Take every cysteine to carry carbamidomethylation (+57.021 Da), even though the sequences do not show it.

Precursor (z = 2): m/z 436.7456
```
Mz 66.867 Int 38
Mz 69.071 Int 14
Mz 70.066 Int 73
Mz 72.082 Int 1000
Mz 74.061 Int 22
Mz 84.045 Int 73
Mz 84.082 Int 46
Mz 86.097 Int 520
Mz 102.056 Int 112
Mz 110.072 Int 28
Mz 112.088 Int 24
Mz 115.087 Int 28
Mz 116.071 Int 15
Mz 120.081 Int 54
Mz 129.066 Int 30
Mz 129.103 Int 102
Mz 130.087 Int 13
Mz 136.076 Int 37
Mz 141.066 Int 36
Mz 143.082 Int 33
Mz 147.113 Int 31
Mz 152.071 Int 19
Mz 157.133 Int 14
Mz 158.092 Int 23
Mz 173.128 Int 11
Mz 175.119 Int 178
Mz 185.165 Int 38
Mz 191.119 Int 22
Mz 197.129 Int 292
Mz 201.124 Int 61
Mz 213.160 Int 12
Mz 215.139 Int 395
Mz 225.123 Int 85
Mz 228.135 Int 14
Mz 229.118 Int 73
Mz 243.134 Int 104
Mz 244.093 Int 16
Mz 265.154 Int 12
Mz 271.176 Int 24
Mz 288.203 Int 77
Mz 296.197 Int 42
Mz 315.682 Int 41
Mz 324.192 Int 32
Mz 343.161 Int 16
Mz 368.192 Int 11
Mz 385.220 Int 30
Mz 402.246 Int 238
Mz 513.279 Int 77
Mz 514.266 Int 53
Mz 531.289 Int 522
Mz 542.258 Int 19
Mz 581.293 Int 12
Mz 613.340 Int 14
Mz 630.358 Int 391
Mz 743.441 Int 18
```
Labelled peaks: 175.119 [y1 +R] | 288.203 [y2 +L] | 402.246 [y3 +N] | 531.289 [y4 +E] | 630.358 [y5 +V] | 315.682 [y5 2+] | 743.441 [y6 +L] | 243.134 [b2 +EL] | 158.092 [y1-NH3] | 271.176 [y2-NH3] | 385.220 [y3-NH3] | 513.279 [y4-H2O] | 514.266 [y4-NH3] | 225.123 [b2-H2O] | 324.192 [b3-H2O] | 102.056 [a1] | 215.139 [a2] | 185.165 [int(LV-CO)] | 201.124 [int(VE-CO)] | 213.160 [int(LV)] | 228.135 [int(NL)] | 229.118 [int(VE)] | 244.093 [int(EN)] | 343.161 [int(VEN)] | 72.082 [imm V] | 84.045 [imm E-H2O] | 86.097 [imm L/I] | 112.088 [imm R-NH3]
Match: ELVENLR
Match probability: 99%
Modified residues: none | Elemental formula: C37H65N11O13 | Mass error: +0.4 ppm | Share of listed intensity explained: 80% | Backbone bonds with an ion: 6 of 6 | Protein's organism: Paracoccus denitrificans | Precursor neutral mass: 871.477 Da | Order taken from the database: none

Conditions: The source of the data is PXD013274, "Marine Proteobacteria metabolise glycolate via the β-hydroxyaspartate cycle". Source species: Paracoccus denitrificans PD1222. Digest: trypsin. What were the spectra measured on? Q Exactive.